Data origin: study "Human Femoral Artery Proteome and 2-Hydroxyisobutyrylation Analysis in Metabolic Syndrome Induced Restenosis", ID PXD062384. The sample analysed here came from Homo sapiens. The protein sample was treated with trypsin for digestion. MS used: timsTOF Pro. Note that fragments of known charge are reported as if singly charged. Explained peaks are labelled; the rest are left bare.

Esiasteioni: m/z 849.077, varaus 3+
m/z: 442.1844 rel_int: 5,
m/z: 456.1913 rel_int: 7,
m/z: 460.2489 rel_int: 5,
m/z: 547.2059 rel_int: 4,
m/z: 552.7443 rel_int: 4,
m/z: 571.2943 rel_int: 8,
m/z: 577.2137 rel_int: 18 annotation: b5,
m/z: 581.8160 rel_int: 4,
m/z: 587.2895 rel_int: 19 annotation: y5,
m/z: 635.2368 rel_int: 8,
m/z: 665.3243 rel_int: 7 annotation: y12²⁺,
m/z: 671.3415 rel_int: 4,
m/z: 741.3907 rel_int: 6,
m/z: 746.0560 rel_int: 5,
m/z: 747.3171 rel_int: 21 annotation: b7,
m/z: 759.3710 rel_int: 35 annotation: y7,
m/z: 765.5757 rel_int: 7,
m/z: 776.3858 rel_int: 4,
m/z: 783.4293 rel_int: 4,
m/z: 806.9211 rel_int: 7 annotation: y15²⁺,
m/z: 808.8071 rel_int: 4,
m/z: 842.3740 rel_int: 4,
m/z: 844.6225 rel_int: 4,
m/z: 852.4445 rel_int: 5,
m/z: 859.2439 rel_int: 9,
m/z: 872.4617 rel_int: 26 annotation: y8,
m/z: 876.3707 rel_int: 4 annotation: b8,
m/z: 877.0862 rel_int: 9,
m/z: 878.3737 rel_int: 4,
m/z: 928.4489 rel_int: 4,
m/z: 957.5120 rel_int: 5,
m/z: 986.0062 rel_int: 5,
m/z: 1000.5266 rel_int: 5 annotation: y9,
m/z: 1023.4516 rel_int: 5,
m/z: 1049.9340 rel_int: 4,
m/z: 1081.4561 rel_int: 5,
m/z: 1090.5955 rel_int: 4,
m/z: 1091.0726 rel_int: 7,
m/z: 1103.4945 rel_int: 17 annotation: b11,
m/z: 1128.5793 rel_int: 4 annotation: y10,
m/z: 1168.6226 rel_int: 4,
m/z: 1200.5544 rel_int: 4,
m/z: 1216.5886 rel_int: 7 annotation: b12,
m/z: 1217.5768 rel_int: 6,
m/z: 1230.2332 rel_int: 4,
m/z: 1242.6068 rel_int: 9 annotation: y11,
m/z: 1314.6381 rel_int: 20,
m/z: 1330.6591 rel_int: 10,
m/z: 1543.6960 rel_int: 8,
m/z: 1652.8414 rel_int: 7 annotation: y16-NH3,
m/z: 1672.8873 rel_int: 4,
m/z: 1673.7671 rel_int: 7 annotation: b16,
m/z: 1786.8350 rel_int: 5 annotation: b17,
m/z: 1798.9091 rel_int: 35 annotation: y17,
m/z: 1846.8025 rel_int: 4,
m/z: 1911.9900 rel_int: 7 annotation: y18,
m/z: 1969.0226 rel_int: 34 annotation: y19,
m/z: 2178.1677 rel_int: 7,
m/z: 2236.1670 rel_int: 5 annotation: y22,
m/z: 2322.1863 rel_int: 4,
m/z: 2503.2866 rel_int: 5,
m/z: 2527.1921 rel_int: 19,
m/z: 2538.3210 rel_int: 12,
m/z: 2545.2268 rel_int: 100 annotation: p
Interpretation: C(+119.00)SGPLGIEGGIISNQQITASSTHR
Assignment confidence: more likely than not, 80%
Also possible: another sequence or form (less likely, 20%)